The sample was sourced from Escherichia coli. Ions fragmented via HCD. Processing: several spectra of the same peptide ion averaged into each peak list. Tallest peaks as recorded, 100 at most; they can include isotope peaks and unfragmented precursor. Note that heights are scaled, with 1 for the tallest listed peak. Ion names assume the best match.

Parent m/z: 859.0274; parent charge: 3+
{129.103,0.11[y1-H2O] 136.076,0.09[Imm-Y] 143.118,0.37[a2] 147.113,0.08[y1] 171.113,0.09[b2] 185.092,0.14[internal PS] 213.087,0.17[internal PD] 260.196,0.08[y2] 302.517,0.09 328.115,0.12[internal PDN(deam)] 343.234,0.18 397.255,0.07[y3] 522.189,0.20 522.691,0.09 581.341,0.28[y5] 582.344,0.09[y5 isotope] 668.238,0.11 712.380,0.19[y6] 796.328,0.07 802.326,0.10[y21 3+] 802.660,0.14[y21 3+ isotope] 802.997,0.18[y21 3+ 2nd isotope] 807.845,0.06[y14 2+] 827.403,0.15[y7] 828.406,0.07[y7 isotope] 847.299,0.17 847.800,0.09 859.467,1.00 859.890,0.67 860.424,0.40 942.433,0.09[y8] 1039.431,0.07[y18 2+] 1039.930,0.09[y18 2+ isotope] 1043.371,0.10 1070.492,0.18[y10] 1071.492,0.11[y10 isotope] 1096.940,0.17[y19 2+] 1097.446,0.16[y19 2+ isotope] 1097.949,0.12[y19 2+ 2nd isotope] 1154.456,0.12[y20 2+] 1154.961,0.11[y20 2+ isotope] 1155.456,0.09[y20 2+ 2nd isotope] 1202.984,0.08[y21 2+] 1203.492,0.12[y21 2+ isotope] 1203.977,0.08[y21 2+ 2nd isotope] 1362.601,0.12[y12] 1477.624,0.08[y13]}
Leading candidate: AVPDN(deam)GNYEHDYEGADDMPSHIK
Probability: 95%
Mods: deamidation on N5 | Chemical formula: C109H155N29O42S | Intensity explained: 58% | Order not shown by the fragments: A1-V2, G6-E9, Y12-E13, G14-A15, P19-S20